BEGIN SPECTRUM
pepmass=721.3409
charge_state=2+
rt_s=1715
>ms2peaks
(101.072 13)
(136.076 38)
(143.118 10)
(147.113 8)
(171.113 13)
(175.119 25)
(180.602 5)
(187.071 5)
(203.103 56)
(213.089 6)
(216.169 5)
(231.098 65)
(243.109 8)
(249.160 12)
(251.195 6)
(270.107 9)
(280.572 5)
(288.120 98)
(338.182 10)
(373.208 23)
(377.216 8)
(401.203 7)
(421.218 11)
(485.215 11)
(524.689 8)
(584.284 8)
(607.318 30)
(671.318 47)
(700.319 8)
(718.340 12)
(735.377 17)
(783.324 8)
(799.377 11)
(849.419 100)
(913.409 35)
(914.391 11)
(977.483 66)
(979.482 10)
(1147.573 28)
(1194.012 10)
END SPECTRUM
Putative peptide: TEGLQNQSVM(+15.99)YR, probability 0.99
PTMs: oxidation on M10
Formula: C59H96N18O22S
Calculated mass: 1440.6667 Da
Precursor mass error: +0.4 ppm
Protein match: prolyl oligopeptidase (TPE_0822, S5ZYW0)
Location: 84-95
Fragment ions:
849.419: y7-CH4SO
288.120: b3
977.483: y8-CH4SO
231.098: b2
203.103: a2
671.318: y5
136.076: immonium Y
607.318: y5-CH4SO
175.119: y1
373.208: a4
735.377: y6-CH4SO
171.113: int(GL)
101.072: immonium Q
421.218: y3-CH4SO
485.215: y3
799.377: y6
143.118: int(GL-CO)
338.182: y2
270.107: b3-H2O
243.109: int(QN)
584.284: y4
401.203: b4
213.089: b2-H2O
187.071: int(EG)

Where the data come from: The sample: organism: Treponema pedis; material: cell pellet. Peptides were generated by digestion with trypsin. The mass spectrometer was Q Exactive.